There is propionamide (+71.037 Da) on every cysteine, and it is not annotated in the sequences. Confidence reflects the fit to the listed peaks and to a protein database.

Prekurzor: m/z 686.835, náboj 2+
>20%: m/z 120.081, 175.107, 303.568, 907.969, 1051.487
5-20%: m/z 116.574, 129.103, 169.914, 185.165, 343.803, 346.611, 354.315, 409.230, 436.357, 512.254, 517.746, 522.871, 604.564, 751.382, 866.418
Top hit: FLHNPAADQGFVG
Estimated confidence: 90%
Alternative assignments: none in contention
Modified residues: none
Monoisotopic mass: 1371.6571 Da
Intensity explained: 57%
Backbone bonds with an ion: 5 of 12
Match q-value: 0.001
From protein: Methanethiol oxidase (SELENBP1, Q2KJ32)
Residues: 255-267
Species: Bos taurus
Neutral mass: 1371.655 Da
Specificity: one end was not made by the enzyme
Order not fixed by the main ion series: F1-N4, P5-A7, Q9-G10, V12-G13
Marked peaks: Imm-F = 120.081, y2+ = 175.107, b4+ = 512.254, b10-NH3++ = 517.746, b7+ = 751.382, b8+ = 866.418, b10+ = 1051.487

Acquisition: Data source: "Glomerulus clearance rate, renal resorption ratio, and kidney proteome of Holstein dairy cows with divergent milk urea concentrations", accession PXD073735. organism=Bos taurus. Sample conditions: strain: German Holstein; material: kidney cortex and medulla; medium: total mixed ration, 15% crude protein. Proteins were subjected to digestion with trypsin. Run on Q Exactive HF.